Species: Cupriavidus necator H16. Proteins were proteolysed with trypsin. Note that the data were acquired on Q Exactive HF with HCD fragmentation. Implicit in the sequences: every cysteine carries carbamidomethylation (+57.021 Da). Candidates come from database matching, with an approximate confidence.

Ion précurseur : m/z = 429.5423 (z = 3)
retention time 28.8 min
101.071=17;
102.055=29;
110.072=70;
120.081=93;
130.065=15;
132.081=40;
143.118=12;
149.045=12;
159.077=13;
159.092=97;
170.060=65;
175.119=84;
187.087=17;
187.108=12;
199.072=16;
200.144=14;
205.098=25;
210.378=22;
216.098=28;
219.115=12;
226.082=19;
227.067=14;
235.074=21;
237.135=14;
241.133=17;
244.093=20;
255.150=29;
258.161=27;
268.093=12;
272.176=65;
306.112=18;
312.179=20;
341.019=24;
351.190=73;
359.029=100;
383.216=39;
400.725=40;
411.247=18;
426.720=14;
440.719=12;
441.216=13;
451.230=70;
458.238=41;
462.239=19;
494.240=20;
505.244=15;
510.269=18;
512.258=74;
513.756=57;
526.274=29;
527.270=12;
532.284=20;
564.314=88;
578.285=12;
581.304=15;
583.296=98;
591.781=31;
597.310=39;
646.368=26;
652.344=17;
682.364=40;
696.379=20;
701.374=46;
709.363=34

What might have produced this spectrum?
NEQDVHLFER
P(correct): 0.99

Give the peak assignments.
Imm-Q	101.071
Imm-E	102.055
Imm-H	110.072
Imm-F	120.081
y(1)	175.119
a(2)	216.098
b(2)-H2O	226.082
b(2)-NH3	227.067
b(2)	244.093
y(5)^2	351.190
y(6)^2	400.725
y(3)	451.230
y(7)^2	458.238
y(8)-NH3^2	513.756
y(4)	564.314
y(5)	701.374
Likely interfering peptide: WIASM[+15.9949]VAEAHR/3 at m/z 429.55, with y(2) 312.179, y(3) 383.216, y(4) 512.258, y(5) 583.296, y(6) 682.364